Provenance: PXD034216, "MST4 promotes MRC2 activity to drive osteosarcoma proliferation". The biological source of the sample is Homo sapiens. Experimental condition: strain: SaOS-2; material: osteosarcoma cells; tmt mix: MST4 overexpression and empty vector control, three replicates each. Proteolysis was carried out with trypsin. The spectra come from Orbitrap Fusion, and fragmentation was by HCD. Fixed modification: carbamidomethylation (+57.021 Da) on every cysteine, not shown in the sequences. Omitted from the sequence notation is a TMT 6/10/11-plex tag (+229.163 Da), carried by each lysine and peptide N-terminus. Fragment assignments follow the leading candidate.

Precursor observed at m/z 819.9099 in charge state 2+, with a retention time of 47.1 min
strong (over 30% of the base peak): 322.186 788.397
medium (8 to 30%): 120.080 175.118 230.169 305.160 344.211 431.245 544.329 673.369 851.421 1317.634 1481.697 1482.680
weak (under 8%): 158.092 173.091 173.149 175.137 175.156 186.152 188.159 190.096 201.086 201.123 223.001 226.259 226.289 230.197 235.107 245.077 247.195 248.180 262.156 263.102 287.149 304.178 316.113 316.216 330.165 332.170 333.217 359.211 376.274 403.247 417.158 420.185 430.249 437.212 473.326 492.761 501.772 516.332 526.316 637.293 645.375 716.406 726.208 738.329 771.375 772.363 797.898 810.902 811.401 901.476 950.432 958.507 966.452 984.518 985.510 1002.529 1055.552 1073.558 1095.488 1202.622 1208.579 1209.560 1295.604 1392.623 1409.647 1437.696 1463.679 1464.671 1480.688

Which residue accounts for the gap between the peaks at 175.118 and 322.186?
That is a gap of 147.068, so it matches phenylalanine (F) (residue mass 147.068).

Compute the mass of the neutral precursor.
Multiplying (m/z − 1.00728) by 2 gives a neutral mass of 1637.805 Da.

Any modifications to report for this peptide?
Modifications to report: none.

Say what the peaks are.
m/z 175.118: y1 +R
m/z 322.186: y2 +F
m/z 437.212: y3 +D
m/z 637.293: y5 +AE
m/z 738.329: y6 +T
m/z 851.421: y7 +L
m/z 966.452: y8 +D
m/z 1095.488: y9 +E
m/z 1208.579: y10 +L
m/z 1295.604: y11 +S
m/z 344.211: b1 +N
m/z 431.245: b2 +S
m/z 544.329: b3 +L
m/z 673.369: b4 +E
m/z 788.397: b5 +D
m/z 901.476: b6 +L
m/z 1002.529: b7 +T
m/z 1073.558: b8 +A
m/z 1202.622: b9 +E
m/z 1317.634: b10 +D
m/z 158.092: y1-NH3
m/z 304.178: y2-H2O
m/z 305.160: y2-NH3
m/z 420.185: y3-NH3
m/z 526.316: b3-H2O
m/z 771.375: b5-NH3
m/z 984.518: b7-H2O
m/z 985.510: b7-NH3
m/z 1055.552: b8-H2O
m/z 316.216: a1
m/z 403.247: a2
m/z 516.332: a3
m/z 645.375: a4
m/z 810.902: precursor-H2O++
m/z 811.401: precursor-NH3++
m/z 173.091: internal TA
m/z 201.086: internal AE
m/z 201.123: internal SL
m/z 235.107: internal DF-CO
m/z 245.077: internal ED
m/z 263.102: internal DF
m/z 316.113: internal AED
m/z 330.165: internal SLE
m/z 417.158: internal TAED
m/z 120.080: Imm-F
m/z 230.169: intact tag

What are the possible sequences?
NSLEDLTAEDFR
ID confidence: 0.99

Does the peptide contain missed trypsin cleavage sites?
No missed sites.